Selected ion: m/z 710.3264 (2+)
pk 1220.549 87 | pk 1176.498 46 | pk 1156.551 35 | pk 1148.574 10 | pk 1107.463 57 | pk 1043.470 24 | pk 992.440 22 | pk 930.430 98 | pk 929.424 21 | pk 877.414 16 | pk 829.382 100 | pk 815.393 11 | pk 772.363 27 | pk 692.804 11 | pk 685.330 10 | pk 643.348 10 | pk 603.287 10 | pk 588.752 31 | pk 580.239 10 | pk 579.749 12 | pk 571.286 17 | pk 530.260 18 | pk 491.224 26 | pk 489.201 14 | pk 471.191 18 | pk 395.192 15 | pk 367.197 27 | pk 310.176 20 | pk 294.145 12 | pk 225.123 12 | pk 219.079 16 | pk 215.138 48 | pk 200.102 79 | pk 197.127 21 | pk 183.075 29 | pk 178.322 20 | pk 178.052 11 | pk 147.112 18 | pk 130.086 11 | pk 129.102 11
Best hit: AQLDDSM(ox)LGYYK
Confidence in the match: 99%
Molecular formula: C62H94N14O22S
Error: -0.4 ppm
Share of listed intensity explained: 40%
Cleavages seen: 8 of 11
Stretches of unproven order: A1-Q2, S6-M7, G9-Y10
Marked peaks:
ion	m/z
y1-H2O	129.102
y1-NH3	130.086
y1	147.112
b2-NH3	183.075
b2	200.102
y2	310.176
y4	530.260
y5	643.348
y7	877.414
y8	992.440
y9-CH4SO	1043.470
y9	1107.463
y10-CH4SO	1156.551
y10	1220.549

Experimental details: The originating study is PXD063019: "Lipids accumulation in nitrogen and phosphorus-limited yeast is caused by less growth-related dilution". The study's record names Yarrowia lipolytica and Rhodotorula toruloides. Digestion protease: trypsin. Precursor fragmentation: HCD.